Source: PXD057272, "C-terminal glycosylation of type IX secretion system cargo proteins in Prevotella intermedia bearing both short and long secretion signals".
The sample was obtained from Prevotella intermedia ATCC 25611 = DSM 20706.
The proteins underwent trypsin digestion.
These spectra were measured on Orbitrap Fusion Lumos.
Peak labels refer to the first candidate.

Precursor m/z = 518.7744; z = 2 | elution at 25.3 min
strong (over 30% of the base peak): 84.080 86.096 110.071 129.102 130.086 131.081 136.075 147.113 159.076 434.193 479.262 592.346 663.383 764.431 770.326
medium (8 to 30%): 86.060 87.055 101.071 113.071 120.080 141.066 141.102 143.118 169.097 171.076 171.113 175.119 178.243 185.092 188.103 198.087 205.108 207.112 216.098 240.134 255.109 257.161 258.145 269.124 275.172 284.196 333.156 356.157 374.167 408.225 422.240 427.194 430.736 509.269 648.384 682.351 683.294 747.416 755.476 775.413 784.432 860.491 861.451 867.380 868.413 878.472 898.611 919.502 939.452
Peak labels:
  147.113 y1
  275.172 y2
  422.240 y3
  479.262 y4
  592.346 y5
  663.383 y6
  764.431 y7
  878.472 y8
  159.076 b2
  374.167 b4
  129.102 y1-H2O
  130.086 y1-NH3
  257.161 y2-H2O
  258.145 y2-NH3
  861.451 y8-NH3
  430.736 y8-H2O++
  141.066 b2-H2O
  255.109 b3-H2O
  356.157 b4-H2O
  427.194 b5-H2O
  131.081 a2
  143.118 internal IG-CO
  171.113 internal IG
  188.103 internal TN-CO
  198.087 internal TN-H2O
  216.098 internal TN
  333.156 internal GFQ
  84.080 imm K-NH3
  86.096 imm L/I
  87.055 imm N
  101.071 imm Q
  120.080 imm F
Rank 1: GTNTAIGFQK
Est. probability: 99%
PTMs: none | Mass error: -0.6 ppm | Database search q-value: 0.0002 | Order not shown by the fragments: G1-T2